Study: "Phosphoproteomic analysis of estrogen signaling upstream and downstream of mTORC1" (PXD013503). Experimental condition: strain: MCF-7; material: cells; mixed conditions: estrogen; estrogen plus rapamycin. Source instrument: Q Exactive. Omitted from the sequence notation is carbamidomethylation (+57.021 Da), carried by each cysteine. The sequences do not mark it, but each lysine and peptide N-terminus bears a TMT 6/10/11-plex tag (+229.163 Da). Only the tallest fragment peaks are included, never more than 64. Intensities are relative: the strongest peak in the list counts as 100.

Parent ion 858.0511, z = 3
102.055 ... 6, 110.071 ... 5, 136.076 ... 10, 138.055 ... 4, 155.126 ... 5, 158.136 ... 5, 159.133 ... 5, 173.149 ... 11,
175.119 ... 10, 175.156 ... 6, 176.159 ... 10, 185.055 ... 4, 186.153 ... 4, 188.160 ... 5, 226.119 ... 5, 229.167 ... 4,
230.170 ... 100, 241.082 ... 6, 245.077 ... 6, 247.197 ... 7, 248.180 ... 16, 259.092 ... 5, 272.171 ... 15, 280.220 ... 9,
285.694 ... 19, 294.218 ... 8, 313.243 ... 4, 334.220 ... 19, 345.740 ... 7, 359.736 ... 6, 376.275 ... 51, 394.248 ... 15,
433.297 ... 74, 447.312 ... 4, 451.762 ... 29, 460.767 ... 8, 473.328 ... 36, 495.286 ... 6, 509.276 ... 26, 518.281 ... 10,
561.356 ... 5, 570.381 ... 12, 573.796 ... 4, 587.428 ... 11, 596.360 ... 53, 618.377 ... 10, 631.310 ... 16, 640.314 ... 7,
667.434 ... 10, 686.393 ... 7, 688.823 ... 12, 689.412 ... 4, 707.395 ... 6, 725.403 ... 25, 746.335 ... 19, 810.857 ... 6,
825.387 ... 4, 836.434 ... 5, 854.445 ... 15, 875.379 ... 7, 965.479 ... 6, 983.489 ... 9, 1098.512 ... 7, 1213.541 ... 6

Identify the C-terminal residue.
Lysine, symbol K.

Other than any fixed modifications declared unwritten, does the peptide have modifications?
Yes, the following: phosphorylation on S3.

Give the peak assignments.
{"102.055": "imm. E", "136.076": "imm. Y", "230.170": "cleaved tag", "241.082": "EE-H2O internal", "245.077": "DE internal", "259.092": "EE internal", "294.218": "b1^2+", "359.736": "b2^2+", "376.275": "y1", "394.248": "b3-H3PO4^2+", "433.297": "y2", "451.762": "b4-H3PO4^2+", "509.276": "b5-H3PO4^2+", "573.796": "b6-H3PO4^2+", "587.428": "b1", "596.360": "y3", "631.310": "b7-H3PO4^2+", "688.823": "b8-H3PO4^2+", "707.395": "y4-H2O", "725.403": "y4", "746.335": "b9-H3PO4^2+", "810.857": "b10-H3PO4^2+", "825.387": "parent-H3PO4^3+", "836.434": "y5-H2O", "854.445": "y5", "875.379": "b11-H3PO4^2+", "965.479": "y6-H2O", "983.489": "y6", "1098.512": "y7", "1213.541": "y8"}

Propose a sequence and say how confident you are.
1. KMS(ph)DDEDDDEEEYGK: fairly high, 90%

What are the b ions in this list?
b1 and b2.

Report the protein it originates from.
Transcription elongation factor SPT6 (SUPT6H, Q7KZ85), residues 123 to 137.